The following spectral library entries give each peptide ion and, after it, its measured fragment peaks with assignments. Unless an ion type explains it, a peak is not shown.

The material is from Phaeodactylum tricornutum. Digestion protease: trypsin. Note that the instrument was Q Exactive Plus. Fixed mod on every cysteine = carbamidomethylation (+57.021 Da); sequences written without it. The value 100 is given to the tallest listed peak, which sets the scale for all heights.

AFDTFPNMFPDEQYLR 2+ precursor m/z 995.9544
mz:175.118 RelativeIntensity:16 annotation:y1
mz:184.108 RelativeIntensity:2 annotation:int(PN-28)
mz:189.086 RelativeIntensity:2 annotation:int(DT-28)
mz:191.117 RelativeIntensity:18 annotation:a2
mz:199.070 RelativeIntensity:5 annotation:int(DT-18)
mz:212.102 RelativeIntensity:20 annotation:int(PN)
mz:213.086 RelativeIntensity:2 annotation:int(PD)
mz:217.081 RelativeIntensity:16 annotation:int(DT)
mz:219.112 RelativeIntensity:20 annotation:b2
mz:245.128 RelativeIntensity:2 annotation:int(FP)
mz:263.101 RelativeIntensity:7 annotation:int(FD)
mz:288.201 RelativeIntensity:4 annotation:y2
mz:292.128 RelativeIntensity:2 annotation:int(QY)
mz:334.139 RelativeIntensity:13 annotation:b3
mz:343.142 RelativeIntensity:14 annotation:int(PNM)
mz:346.138 RelativeIntensity:19 annotation:int(FDT-18)
mz:364.147 RelativeIntensity:10 annotation:int(FDT)
mz:417.174 RelativeIntensity:20 annotation:b4-18
mz:435.186 RelativeIntensity:17 annotation:b4
mz:451.265 RelativeIntensity:3 annotation:y3
mz:490.211 RelativeIntensity:2 annotation:int(FPNM)
mz:564.244 RelativeIntensity:5 annotation:b5-18
mz:579.320 RelativeIntensity:9 annotation:y4
mz:705.320 RelativeIntensity:3 annotation:y11^2
mz:708.364 RelativeIntensity:27 annotation:y5
mz:823.390 RelativeIntensity:2 annotation:y6
mz:903.422 RelativeIntensity:2 annotation:y7-17
mz:920.443 RelativeIntensity:60 annotation:y7
mz:1067.510 RelativeIntensity:22 annotation:y8
mz:1198.550 RelativeIntensity:10 annotation:y9
mz:1312.585 RelativeIntensity:10 annotation:y10
mz:1392.623 RelativeIntensity:6 annotation:y11-17
mz:1409.646 RelativeIntensity:100 annotation:y11
mz:1556.701 RelativeIntensity:2 annotation:y12
Confidence in the match: confident, 99%

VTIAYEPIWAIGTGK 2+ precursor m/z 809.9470
mz:129.102 RelativeIntensity:25 annotation:y1-18
mz:136.075 RelativeIntensity:63 annotation:imm. Y
mz:147.112 RelativeIntensity:10 annotation:y1
mz:157.133 RelativeIntensity:12 annotation:int(IA-28)
mz:159.091 RelativeIntensity:24 annotation:imm. W
mz:173.128 RelativeIntensity:27 annotation:a2
mz:183.112 RelativeIntensity:34 annotation:b2-18
mz:183.148 RelativeIntensity:14 annotation:int(PI-28)
mz:185.128 RelativeIntensity:15 annotation:int(IA)
mz:187.143 RelativeIntensity:20 annotation:int(TI-28)
mz:197.127 RelativeIntensity:8 annotation:int(TI-18)
mz:201.123 RelativeIntensity:54 annotation:b2
mz:204.133 RelativeIntensity:20 annotation:y2
mz:207.112 RelativeIntensity:17 annotation:int(AY-28)
mz:211.143 RelativeIntensity:14 annotation:int(PI)
mz:215.138 RelativeIntensity:20 annotation:int(TI)
mz:235.107 RelativeIntensity:20 annotation:int(AY)
mz:265.117 RelativeIntensity:7 annotation:int(YE-28)
mz:286.175 RelativeIntensity:22 annotation:int(TIA)
mz:293.111 RelativeIntensity:16 annotation:int(YE)
mz:296.196 RelativeIntensity:76 annotation:b3-18
mz:305.181 RelativeIntensity:9 annotation:y3
mz:314.205 RelativeIntensity:14 annotation:b3
mz:344.193 RelativeIntensity:7 annotation:y4-18
mz:357.250 RelativeIntensity:7 annotation:a4
mz:362.202 RelativeIntensity:43 annotation:y4
mz:364.148 RelativeIntensity:11 annotation:int(AYE)
mz:385.243 RelativeIntensity:20 annotation:b4
mz:397.221 RelativeIntensity:12 annotation:int(PIW)
mz:449.239 RelativeIntensity:8 annotation:int(TIAY)
mz:468.259 RelativeIntensity:47 annotation:int(PIWA)
mz:471.775 RelativeIntensity:8 annotation:y9^2
mz:475.286 RelativeIntensity:41 annotation:y5
mz:546.324 RelativeIntensity:31 annotation:y6
mz:581.344 RelativeIntensity:18 annotation:int(PIWAI)
mz:638.365 RelativeIntensity:7 annotation:int(PIWAIG)
mz:732.400 RelativeIntensity:38 annotation:y7
mz:942.538 RelativeIntensity:100 annotation:y9
mz:1053.569 RelativeIntensity:13 annotation:y10-18
mz:1071.584 RelativeIntensity:29 annotation:y10
mz:1234.646 RelativeIntensity:29 annotation:y11
mz:1305.681 RelativeIntensity:26 annotation:y12
Confidence in the match: confident, 99%